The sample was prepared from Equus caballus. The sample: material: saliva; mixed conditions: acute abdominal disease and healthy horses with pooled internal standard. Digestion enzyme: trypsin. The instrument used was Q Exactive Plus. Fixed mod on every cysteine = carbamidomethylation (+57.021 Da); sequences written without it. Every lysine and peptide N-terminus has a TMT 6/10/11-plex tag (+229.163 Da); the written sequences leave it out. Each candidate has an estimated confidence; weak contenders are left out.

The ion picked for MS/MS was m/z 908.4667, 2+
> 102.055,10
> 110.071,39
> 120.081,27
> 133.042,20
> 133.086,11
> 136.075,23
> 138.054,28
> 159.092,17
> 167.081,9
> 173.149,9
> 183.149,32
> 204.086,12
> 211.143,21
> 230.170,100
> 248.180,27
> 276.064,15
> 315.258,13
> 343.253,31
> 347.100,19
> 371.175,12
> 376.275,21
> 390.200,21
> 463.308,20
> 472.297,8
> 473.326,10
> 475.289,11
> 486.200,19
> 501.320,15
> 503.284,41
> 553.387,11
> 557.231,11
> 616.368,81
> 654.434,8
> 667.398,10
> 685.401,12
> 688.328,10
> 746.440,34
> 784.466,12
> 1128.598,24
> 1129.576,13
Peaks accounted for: 688.328: y6, 390.200: b1 +C, 503.284: b2 +L, 616.368: b3 +L, 1128.598: b8, 475.289: a2, 347.100: int(CDA), 371.175: int(PLC), 486.200: int(PLCD), 102.055: immonium E, 133.042: immonium C(cam), 230.170: tag ion
Match: CLLPGQTEPLCDAL
Posterior probability: 40%
Not ruled out: anything else (60%)
Neutral mass: 1814.919 Da